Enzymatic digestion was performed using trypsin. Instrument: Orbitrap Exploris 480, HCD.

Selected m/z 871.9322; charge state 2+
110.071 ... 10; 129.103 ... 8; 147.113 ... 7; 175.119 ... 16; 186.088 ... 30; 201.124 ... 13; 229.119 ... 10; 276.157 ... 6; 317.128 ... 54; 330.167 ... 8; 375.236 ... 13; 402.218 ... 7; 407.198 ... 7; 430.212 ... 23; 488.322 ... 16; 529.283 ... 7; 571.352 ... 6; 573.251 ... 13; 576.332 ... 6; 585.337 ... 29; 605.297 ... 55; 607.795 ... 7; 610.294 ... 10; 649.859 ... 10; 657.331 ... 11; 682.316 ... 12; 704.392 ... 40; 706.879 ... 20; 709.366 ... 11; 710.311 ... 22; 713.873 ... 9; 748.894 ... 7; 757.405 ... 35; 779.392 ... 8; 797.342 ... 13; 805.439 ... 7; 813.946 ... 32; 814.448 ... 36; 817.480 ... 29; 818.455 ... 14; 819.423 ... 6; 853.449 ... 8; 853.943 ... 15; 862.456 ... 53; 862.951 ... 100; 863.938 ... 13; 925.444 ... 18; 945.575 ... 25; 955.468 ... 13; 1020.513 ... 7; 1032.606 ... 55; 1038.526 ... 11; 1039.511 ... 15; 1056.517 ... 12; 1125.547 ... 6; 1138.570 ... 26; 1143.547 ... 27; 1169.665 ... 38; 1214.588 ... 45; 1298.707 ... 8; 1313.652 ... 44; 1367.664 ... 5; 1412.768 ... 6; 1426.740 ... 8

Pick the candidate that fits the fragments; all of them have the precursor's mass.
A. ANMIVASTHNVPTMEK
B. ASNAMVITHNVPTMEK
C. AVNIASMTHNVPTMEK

The answer is A.

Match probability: 99%
Peaks accounted for:
| m/z | ion |
|---|---|
| 110.071 | imm. H |
| 129.103 | y(1)-H2O |
| 147.113 | y(1) |
| 186.088 | b(2) |
| 276.157 | y(2) |
| 317.128 | b(3) |
| 402.218 | a(4) |
| 407.198 | y(3) |
| 430.212 | b(4) |
| 529.283 | b(5) |
| 605.297 | y(5) |
| 607.795 | y(11)++ |
| 657.331 | y(12)++ |
| 713.873 | y(13)++ |
| 779.392 | y(14)++ |
| 955.468 | y(8) |
| 1056.517 | y(9) |
| 1125.547 | y(10)-H2O |
| 1138.570 | b(11) |
| 1143.547 | y(10) |
| 1214.588 | y(11) |
| 1313.652 | y(12) |
| 1426.740 | y(13) |